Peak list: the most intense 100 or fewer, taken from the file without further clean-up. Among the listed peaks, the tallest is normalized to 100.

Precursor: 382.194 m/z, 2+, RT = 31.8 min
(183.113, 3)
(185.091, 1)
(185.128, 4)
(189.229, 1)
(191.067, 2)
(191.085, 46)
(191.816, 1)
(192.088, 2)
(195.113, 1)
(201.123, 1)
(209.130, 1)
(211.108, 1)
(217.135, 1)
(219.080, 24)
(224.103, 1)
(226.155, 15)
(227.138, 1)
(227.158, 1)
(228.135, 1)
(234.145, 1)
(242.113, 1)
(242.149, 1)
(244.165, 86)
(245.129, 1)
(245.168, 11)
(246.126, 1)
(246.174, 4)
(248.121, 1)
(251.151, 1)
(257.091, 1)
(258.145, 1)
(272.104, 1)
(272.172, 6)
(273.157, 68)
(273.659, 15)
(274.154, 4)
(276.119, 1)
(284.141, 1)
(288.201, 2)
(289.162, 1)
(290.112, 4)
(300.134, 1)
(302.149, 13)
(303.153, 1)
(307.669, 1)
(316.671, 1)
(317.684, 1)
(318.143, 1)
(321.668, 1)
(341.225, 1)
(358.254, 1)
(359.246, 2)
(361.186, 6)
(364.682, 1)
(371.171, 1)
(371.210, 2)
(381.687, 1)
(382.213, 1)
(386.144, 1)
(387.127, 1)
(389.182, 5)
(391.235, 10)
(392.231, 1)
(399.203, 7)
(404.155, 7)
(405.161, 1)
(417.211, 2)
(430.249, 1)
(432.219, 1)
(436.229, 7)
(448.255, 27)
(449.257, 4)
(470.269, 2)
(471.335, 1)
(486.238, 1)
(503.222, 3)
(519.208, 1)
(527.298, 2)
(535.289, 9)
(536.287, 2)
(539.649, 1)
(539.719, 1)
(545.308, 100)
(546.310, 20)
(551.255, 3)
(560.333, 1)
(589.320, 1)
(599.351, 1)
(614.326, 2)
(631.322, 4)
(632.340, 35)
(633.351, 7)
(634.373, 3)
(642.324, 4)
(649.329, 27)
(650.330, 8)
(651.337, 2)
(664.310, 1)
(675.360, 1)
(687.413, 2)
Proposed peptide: MSPGFPK (confidence 0.99)
Mods: none
Explained intensity: 75%
Backbone bonds with an ion: 5 of 6
Protein match: Matrix metalloproteinase-19 (MMP19, Q99542)
Measured neutral mass: 762.373 Da
Ions assigned: 185.091 is int(SP), 191.085 is a2, 192.088 is a2 iso1, 217.135 is int(FP-CO), 219.080 is b2, 224.103 is int(SPG-H2O), 226.155 is y2-H2O, 227.138 is y2-NH3, 227.158 is y2-H2O iso1, 242.113 is int(SPG), 244.165 is y2, 245.129 is int(FP), 245.168 is y2 iso1, 246.174 is y2 iso2, 273.157 is y5^2, 273.659 is y5^2 iso1, 302.149 is int(PGF), 303.153 is int(PGF) iso1, 307.669 is y6-H2O^2, 316.671 is y6^2, 389.182 is int(SPGF), 391.235 is y3, 399.203 is int(PGFP), 448.255 is y4, 449.257 is y4 iso1, 545.308 is y5, 546.310 is y5 iso1, 614.326 is y6-H2O, 632.340 is y6

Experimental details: This sample is of Homo sapiens origin. Peptides were generated by digestion with trypsin. The peptide ions were fragmented by HCD.